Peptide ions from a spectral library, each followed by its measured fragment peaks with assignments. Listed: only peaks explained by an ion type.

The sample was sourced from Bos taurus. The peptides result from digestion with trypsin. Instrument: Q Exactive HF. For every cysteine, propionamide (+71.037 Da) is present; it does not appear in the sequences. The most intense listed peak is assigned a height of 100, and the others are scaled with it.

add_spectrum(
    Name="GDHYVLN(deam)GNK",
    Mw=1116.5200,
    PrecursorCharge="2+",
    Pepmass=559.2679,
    masses=np.array([84.081, 86.097, 110.071, 129.102, 130.086, 136.075, 147.113, 261.157, 292.103, 310.113, 318.177, 433.202, 473.174, 473.242, 546.289, 550.271, 572.246, 645.358, 685.328, 808.428]),
    heights=np.array([47, 29, 60, 100, 17, 14, 35, 13, 30, 52, 26, 28, 13, 36, 14, 11, 25, 29, 15, 21]),
    ion=["imm. K-NH3", "imm. L/I", "imm. H", "y1-H2O+", "y1-NH3+", "imm. Y", "y1+", "y2+", "b3-H2O+", "b3+", "y3+", "y4+", "b4+", "y8++", "y5+", "parent-H2O++", "b5+", "y6+", "b6+", "y7+"]
)
Assignment confidence: probable, 95%

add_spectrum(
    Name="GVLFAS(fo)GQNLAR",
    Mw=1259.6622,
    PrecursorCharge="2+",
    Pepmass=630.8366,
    masses=np.array([101.071, 120.081, 129.102, 157.097, 175.119, 246.155, 270.181, 603.308, 658.371, 773.391, 844.424, 991.499]),
    heights=np.array([27, 95, 89, 33, 83, 14, 60, 15, 14, 68, 100, 69]),
    ion=["imm. Q", "imm. F", "a2+", "b2+", "y1+", "y2+", "b3+", "b6+", "y6+", "y7+", "y8+", "y9+"]
)
Assignment confidence: probable, 90%